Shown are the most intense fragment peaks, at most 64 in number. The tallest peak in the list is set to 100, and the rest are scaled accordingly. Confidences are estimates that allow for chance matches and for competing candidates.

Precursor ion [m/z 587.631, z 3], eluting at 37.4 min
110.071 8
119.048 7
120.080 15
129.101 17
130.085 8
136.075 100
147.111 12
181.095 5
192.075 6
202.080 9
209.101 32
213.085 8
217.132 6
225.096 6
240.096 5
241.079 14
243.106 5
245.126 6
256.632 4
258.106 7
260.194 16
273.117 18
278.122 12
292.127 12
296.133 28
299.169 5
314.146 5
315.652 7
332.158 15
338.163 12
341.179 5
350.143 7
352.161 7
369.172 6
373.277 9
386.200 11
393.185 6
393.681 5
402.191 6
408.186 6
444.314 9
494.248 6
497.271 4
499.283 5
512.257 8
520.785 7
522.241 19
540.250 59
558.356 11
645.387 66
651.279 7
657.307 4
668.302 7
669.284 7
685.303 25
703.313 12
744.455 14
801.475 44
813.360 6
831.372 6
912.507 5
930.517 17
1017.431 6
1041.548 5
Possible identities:
1. AHSPFYQEGVSNALLK	0.99
Theoretical neutral mass: 1759.8893 Da
Source protein: Ankyrin repeat and SOCS box protein 6 (ASB6, Q9NWX5)
Organism: Homo sapiens
Fragment annotation: 136.075 (immonium Y) | 645.387 (y6) | 540.250 (b5) | 801.475 (y8) | 209.101 (b2) | 296.133 (b3) | 685.303 (b6-H2O) | 522.241 (b5-H2O) | 273.117 (internal SNA) | 129.101 (y1-H2O) | 930.517 (y9) | 260.194 (y2) | 332.158 (internal SPF) | 120.080 (immonium F) | 744.455 (y7) | 703.313 (b6) | 147.111 (y1) | 292.127 (internal YQ) | 278.122 (b3-H2O) | 386.200 (internal SNAL) | 558.356 (y5) | 373.277 (y3) | 444.314 (y4) | 202.080 (internal SN) | 110.071 (immonium H) | 130.085 (y1-NH3) | 512.257 (a5) | 352.161 (b6 2+) | 258.106 (internal QE) | 520.785 (y10-H2O 2+) | 831.372 (b7) | 217.132 (internal PF-CO) | 245.126 (internal PF) | 408.186 (internal PFY) | 1017.431 (b9) | 813.360 (b7-H2O) | 393.185 (b4) | 225.096 (internal HS) | 1041.548 (y10-NH3) | 240.096 (internal QE-H2O) | 299.169 (internal NAL) | 912.507 (y9-H2O) | 314.146 (internal SPF-H2O)

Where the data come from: The biological material was derived from Homo sapiens. The enzyme used for digestion was trypsin. MS/MS fragmentation: HCD.